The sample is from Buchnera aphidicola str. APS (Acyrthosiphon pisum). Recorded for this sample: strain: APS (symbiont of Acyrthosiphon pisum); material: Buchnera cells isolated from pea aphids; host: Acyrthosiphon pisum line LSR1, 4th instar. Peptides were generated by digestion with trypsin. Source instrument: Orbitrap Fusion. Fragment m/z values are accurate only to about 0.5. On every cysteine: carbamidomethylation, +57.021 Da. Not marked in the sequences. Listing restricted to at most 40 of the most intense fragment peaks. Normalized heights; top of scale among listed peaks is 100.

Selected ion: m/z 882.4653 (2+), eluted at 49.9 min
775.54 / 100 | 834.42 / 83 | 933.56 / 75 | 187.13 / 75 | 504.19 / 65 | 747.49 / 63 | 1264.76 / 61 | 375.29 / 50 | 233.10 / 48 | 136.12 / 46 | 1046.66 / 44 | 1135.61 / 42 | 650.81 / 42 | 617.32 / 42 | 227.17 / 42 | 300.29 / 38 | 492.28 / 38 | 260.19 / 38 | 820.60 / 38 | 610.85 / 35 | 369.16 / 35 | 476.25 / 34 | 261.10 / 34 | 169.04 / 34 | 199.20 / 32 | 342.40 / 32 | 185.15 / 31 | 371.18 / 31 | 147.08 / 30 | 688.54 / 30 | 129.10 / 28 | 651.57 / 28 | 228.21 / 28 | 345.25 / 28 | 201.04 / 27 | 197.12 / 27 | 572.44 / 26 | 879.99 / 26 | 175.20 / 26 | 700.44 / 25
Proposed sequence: TLPYNELVSGMAEVIK
ID confidence: 90%
Other possibilities: none in contention
Chemical formula: C79H130N18O25S | Theoretical neutral mass: 1762.9175 Da | Error: -0.8 ppm | Matched intensity: 40% | Cleavages seen: 7 of 15 | From protein: 3-dehydroquinate synthase (aroB, P57604) | Protein positions: 175-190 | Measured neutral mass: 1762.916 Da
Fragment assignments: 775.54 y14^2, 834.42 y8, 933.56 y9, 187.13 a2, 747.49 y7, 136.12 Y immonium, 1046.66 y10, 260.19 y2, 147.08 y1, 129.10 y1-H2O, 197.12 b2-H2O, 572.44 b5-NH3, 700.44 b6-H2O